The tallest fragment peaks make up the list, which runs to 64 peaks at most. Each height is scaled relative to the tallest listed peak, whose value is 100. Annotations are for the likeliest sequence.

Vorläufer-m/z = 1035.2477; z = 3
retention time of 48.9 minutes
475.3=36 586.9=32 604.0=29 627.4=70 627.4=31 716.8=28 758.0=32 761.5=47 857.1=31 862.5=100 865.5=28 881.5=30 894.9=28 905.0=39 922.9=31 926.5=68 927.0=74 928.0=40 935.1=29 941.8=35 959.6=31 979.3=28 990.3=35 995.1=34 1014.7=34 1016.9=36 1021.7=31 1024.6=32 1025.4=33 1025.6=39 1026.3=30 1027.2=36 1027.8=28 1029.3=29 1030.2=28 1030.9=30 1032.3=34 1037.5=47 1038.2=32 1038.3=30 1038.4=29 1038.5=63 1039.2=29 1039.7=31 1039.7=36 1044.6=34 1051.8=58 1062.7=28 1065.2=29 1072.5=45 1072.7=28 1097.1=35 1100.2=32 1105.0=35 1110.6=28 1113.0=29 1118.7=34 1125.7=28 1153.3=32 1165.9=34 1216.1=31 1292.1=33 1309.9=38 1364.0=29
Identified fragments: {"y_4": 475.3, "y_15 2+ or b_15 2+": 862.5, "b_16 2+ or y_16 2+": 926.5, "y_18 2+ or b_18 2+": 1024.6, "parent-H2O 3+": 1029.3}
Putative peptide: VEHVQHVVQPVEVIEEPVIQQIVTINK, probability 60%; alternatively anything else, probability 40%
Neutral mass: 3102.721 Da

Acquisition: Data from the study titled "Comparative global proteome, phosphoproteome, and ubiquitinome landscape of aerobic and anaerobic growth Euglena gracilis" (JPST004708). Sampled organism(s): Euglena gracilis. Sample conditions: strain: NIES-48; material: cells; treatment: anaerobic (sealed, dark, no shaking, 2 days); medium: nitrogen-free modified Cramer-Myers medium pH 3.5; extract: K-epsilon-GG ubiquitin remnant peptide enrichment; method: timsTOF HT, 60 min gradient, DDA. Digestion was done with trypsin. MS2 resolution: low (0.5 m/z tolerance).